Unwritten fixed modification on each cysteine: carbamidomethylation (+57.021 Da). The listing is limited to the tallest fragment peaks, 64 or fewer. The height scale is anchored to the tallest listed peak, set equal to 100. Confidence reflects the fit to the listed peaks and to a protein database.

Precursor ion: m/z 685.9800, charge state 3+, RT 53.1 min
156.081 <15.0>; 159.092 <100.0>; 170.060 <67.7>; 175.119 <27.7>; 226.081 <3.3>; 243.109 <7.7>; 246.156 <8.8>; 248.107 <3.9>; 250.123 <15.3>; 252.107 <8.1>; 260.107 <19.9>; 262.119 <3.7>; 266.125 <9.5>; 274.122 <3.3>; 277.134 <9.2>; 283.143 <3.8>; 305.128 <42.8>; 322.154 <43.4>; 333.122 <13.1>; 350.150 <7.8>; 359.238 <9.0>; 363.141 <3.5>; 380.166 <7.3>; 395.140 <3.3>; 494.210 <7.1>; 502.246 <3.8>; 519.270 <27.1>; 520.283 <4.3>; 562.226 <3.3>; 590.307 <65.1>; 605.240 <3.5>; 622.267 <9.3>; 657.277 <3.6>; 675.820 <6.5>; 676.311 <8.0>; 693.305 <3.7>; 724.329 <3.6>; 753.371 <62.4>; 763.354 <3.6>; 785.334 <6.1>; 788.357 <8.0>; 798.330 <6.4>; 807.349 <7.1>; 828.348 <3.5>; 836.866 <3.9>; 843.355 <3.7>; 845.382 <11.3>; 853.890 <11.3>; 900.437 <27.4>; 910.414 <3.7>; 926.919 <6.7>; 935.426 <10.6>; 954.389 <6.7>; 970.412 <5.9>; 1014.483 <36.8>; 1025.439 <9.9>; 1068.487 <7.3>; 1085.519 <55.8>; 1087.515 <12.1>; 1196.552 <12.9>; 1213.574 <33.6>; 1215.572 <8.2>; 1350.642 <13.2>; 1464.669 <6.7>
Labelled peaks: 175.119: y1; 246.156: y2; 359.238: y3; 519.270: y4; 590.307: y5; 753.371: y6; 900.437: y7; 1014.483: y8; 1085.519: y9; 1213.574: y10; 1350.642: y11; 675.820: y11(2+); 1464.669: y12; 853.890: y14(2+); 935.426: y15(2+); 350.150: b2; 843.355: b6; 502.246: y4-NH3; 1068.487: y9-NH3; 1196.552: y10-NH3; 724.329: y12-NH3(2+); 788.357: y13-NH3(2+); 845.382: y14-NH3(2+); 926.919: y15-NH3(2+); 954.389: b7-NH3; 322.154: a2; 243.109: internal NQ; 252.107: internal NH; 262.119: internal NF; 266.125: internal HQ; 274.122: internal CL; 380.166: internal QNH; 395.140: internal YAC; 494.210: internal NQNH; 159.092: imm. W
Proposed sequence: WYNQNHQANFYACLAR [high]
PTMs: only the fixed ones
Molecular formula: C92H126N28O25S
Precursor mass error: +0.6 ppm
Share of listed intensity explained: 69%
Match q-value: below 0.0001
Protein's organism: Dreissena polymorpha
Residues the ladder does not order: N3-Q4

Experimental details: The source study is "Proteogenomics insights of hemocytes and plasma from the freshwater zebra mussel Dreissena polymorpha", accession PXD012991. Sampled organism(s): Dreissena polymorpha. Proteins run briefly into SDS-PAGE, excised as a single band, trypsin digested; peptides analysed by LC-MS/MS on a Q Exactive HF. Digestion was done with trypsin.